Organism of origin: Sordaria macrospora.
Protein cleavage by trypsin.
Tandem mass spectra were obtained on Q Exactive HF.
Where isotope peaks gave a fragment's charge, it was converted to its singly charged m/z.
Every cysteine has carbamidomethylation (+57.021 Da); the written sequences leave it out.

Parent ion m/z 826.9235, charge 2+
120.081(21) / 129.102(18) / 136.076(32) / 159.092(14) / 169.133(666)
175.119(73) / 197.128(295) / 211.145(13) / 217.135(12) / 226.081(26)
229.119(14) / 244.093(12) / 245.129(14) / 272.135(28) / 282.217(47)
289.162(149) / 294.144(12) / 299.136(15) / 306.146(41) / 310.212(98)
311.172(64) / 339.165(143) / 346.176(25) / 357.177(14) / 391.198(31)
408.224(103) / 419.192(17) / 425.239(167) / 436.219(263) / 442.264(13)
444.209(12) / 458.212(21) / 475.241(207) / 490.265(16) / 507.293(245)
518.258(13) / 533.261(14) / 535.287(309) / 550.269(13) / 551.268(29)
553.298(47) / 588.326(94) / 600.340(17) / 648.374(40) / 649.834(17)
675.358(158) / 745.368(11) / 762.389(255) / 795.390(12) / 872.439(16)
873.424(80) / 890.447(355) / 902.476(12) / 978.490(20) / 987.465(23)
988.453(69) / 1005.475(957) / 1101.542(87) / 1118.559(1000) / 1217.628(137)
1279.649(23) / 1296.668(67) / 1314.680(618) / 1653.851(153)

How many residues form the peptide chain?
14 amino acid residues.

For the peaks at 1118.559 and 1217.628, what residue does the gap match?
Gap 99.069: valine (V), residue mass 99.068.

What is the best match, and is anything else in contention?
(-17.03)-QNLPVIDQSSLWNR
Probability: 0.99
Close rivals: -

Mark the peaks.
159.092 -> Imm-W, 169.133 -> int. PV-CO, 175.119 -> y1, 197.128 -> int. PV, 211.145 -> int. LP, 226.081 -> b2, 229.119 -> int. ID, 244.093 -> int. DQ, 272.135 -> y2-NH3, 289.162 -> y2, 310.212 -> int. LPV, 311.172 -> a3, 339.165 -> b3, 357.177 -> int. IDQ, 408.224 -> a4, 419.192 -> b4-NH3, 425.239 -> int. PVID, 436.219 -> b4, 444.209 -> int. IDQS, 458.212 -> y3-NH3, 475.241 -> y3, 507.293 -> a5, 518.258 -> b5-NH3, 535.287 -> b5, 551.268 -> y9-NH3 2+, 553.298 -> int. PVIDQ, 588.326 -> y4, 648.374 -> b6, 675.358 -> y5, 745.368 -> y6-NH3, 762.389 -> y6, 872.439 -> y7-H2O, 873.424 -> y7-NH3, 890.447 -> y7, 978.490 -> b9, 987.465 -> y8-H2O, 988.453 -> y8-NH3, 1005.475 -> y8, 1101.542 -> y9-NH3, 1118.559 -> y9, 1217.628 -> y10, 1296.668 -> y11-H2O, 1314.680 -> y11

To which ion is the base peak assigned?
Ion y9 is the peak at m/z 1118.559: the last 9 residues (IDQSSLWNR), charge 1+.

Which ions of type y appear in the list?
y1, y2, y3, y4, y5, y6, y7, y8, y9, y10 and y11.

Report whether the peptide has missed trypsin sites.
None.

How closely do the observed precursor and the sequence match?
Calculated m/z 826.9232 implies an error of +0.4 ppm.